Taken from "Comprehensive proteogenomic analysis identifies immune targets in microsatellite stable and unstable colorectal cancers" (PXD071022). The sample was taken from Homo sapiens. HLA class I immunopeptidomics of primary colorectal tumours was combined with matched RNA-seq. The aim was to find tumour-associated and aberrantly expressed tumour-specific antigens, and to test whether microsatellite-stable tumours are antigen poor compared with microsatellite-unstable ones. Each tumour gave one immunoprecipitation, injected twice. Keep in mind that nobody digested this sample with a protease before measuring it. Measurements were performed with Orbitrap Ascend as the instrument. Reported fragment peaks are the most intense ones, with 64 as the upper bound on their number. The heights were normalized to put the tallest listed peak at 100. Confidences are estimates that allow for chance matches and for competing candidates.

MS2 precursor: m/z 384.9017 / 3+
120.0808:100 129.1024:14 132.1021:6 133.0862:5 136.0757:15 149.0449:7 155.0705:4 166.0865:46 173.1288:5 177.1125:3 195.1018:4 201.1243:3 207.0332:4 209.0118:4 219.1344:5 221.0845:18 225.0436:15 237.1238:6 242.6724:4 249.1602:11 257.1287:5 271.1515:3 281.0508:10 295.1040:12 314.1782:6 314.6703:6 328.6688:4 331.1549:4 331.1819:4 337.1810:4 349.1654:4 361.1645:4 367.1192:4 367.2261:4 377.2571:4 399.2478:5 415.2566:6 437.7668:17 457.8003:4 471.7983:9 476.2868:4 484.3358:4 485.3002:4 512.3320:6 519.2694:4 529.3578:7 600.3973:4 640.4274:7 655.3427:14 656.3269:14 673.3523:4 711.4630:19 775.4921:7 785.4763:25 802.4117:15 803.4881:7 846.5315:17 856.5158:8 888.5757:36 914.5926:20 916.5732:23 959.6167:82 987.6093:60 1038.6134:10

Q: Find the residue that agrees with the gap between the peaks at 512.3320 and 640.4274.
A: The match is lysine (K): gap 128.0954, residue mass 128.0950.

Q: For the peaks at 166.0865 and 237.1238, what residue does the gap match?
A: A residue mass of 71.0371, that of alanine (A), matches the observed gap of 71.0373.

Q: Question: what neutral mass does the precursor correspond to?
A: Neutral mass: 1151.683 Da; formula: (m/z − 1.00728) × 3.

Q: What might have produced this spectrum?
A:
* RNKLKYLAF (0.99)

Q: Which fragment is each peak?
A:
  166.0865 y1
  237.1238 y2
  271.1515 b2
  399.2478 b3
  512.3320 b4
  640.4274 b5
  803.4881 b6
  916.5732 b7
  987.6093 b8
  785.4763 b6-H2O
  485.3002 b8-H2O²⁺
  484.3358 a4
  775.4921 a6
  888.5757 a7
  959.6167 a8
  476.2868 internal KYLA
  120.0808 F immonium
  136.0757 Y immonium

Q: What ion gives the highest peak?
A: Peak at m/z 120.0808, assigned F immonium: the immonium ion of phenylalanine.

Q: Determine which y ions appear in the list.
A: y1 and y2.

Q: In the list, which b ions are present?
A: b2, b3, b4, b5, b6, b7 and b8.